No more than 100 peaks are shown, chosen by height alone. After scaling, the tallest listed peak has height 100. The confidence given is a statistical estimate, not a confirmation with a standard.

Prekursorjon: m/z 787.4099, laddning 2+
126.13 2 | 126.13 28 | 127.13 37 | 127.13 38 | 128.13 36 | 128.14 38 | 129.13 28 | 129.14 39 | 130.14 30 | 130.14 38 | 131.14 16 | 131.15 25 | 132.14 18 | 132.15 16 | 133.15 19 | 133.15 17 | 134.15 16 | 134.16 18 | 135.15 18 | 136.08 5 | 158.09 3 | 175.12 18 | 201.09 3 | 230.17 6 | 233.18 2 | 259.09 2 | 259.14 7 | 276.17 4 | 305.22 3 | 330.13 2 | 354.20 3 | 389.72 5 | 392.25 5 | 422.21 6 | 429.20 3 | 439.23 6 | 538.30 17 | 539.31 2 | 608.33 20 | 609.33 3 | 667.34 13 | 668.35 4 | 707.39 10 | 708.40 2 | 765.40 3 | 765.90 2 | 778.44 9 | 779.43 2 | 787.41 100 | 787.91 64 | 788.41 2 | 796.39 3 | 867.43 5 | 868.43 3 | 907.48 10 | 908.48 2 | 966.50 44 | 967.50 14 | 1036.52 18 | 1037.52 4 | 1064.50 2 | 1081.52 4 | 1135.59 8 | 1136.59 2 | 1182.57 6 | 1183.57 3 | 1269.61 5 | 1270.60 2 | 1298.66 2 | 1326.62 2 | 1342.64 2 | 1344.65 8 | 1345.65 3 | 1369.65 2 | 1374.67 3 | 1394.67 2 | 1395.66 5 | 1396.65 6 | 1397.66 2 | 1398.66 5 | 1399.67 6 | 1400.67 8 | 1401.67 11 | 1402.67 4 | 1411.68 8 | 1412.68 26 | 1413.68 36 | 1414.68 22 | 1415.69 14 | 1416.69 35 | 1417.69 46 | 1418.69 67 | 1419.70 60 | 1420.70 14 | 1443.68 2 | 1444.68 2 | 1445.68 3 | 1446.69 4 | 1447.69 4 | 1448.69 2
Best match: [TMTpro]-STDVAEEVYTR - 0.99
Modified residues: a TMTpro tag on the N-terminus
Molecular formula: C61[13C]7H109N15[15N]2O25
Calculated monoisotopic mass: 1572.7956 Da
Precursor mass error: +6.1 ppm
Bond coverage: 10 of 10
Neutral mass: 1572.805 Da
Residues the ladder does not order: none
Assigned peaks:
- tag reporter, 126.13
- tag reporter, 126.13
- tag reporter, 127.13
- tag reporter, 127.13
- tag reporter, 128.13
- tag reporter, 128.14
- tag reporter, 129.13
- tag reporter, 129.14
- tag reporter, 130.14
- tag reporter, 130.14
- tag reporter, 131.14
- tag reporter, 131.15
- tag reporter, 132.14
- tag reporter, 132.15
- tag reporter, 133.15
- tag reporter, 133.15
- tag reporter, 134.15
- tag reporter, 134.16
- tag reporter, 135.15
- Y immonium, 136.08
- y1-NH3, 158.09
- y1, 175.12
- y2-NH3, 259.14
- y2, 276.17
- whole tag, 305.22
- internal AEE, 330.13
- b1, 392.25
- y3-NH3, 422.21
- internal VAEE, 429.20
- y3, 439.23
- y4, 538.30
- y4 13C, 539.31
- b3, 608.33
- b3 13C, 609.33
- y5, 667.34
- y5 13C, 668.35
- b4, 707.39
- b4 13C, 708.40
- b5, 778.44
- b5 13C, 779.43
- p(2+), 787.41
- p(2+) 13C, 787.91
- p(2+) 13C2, 788.41
- y6, 796.39
- y7, 867.43
- y7 13C, 868.43
- b6, 907.48
- b6 13C, 908.48
- y8, 966.50
- y8 13C, 967.50
- b7, 1036.52
- b7 13C, 1037.52
- y9-NH3, 1064.50
- y9, 1081.52
- b8, 1135.59
- b8 13C, 1136.59
- y10, 1182.57
- y10 13C, 1183.57
- b9, 1298.66

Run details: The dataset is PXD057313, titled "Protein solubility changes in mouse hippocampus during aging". Species of origin: Mus musculus. Experimental condition: run type: fraction series; material: hippocampus; fraction: 14. The sample was digested using trypsin. The spectra come from Orbitrap Exploris 480, and fragmentation was by HCD.